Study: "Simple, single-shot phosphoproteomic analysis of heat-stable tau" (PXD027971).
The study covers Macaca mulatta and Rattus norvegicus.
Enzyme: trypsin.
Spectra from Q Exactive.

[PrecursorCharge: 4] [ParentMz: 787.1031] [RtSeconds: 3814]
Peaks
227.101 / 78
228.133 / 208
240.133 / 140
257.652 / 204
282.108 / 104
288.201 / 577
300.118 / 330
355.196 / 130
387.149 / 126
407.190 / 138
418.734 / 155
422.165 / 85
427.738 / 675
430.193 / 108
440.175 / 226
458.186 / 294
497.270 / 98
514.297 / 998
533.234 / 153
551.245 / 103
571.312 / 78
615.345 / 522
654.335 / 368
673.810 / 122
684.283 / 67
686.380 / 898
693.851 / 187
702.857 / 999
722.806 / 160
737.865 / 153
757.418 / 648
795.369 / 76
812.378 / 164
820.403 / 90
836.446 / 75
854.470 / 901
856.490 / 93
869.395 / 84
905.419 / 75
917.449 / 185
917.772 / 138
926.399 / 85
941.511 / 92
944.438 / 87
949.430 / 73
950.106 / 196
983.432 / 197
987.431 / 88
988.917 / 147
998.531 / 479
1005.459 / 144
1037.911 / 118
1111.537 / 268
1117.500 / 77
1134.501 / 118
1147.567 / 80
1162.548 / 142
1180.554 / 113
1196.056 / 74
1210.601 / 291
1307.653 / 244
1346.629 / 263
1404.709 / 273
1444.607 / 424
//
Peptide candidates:
#1 AQPSDSAPEKGNKS[Phospho]PS[Phospho]PPPDGSPAATPEIR 60%
#2 AQPSDS[Phospho]APEKGNKS[Phospho]PSPPPDGSPAATPEIR 10%
#3 AQPS[Phospho]DSAPEKGNKS[Phospho]PSPPPDGSPAATPEIR 5%
#4 AQPSDS[Phospho]APEKGNKSPS[Phospho]PPPDGSPAATPEIR 5%
#5 other 20%
The fragments leave the site open.
Protein match: Myc box-dependent-interacting protein 1 (Bin1, O08839); Taxon: Rattus norvegicus; Neutral mass: 3144.383 Da
Peak labels, taking the likeliest candidate: 702.857 (y14++), 514.297 (y4+), 854.470 (y8+), 686.380 (y6+), 427.738 (y8++), 757.418 (y7+), 288.201 (y2+), 615.345 (y5+), 998.531 (y10+), 654.335 (y13++), 300.118 (int. PSD), 458.186 (int. PSDSA), 1210.601 (y12+), 1404.709 (y14+), 1307.653 (y13+), 257.652 (y4++), 693.851 (y14-H2O++), 418.734 (y8-H2O++), 240.133 (int. PAA), 407.190 (int. PPPD), 355.196 (int. PEK), 387.149 (int. PSDS), 282.108 (int. PSD-H2O), 551.245 (int. PPPDGS), 497.270 (y4-NH3+), 869.395 (y17-H3PO4++), 227.101 (int. PE), 1196.056 (y23-H3PO4++)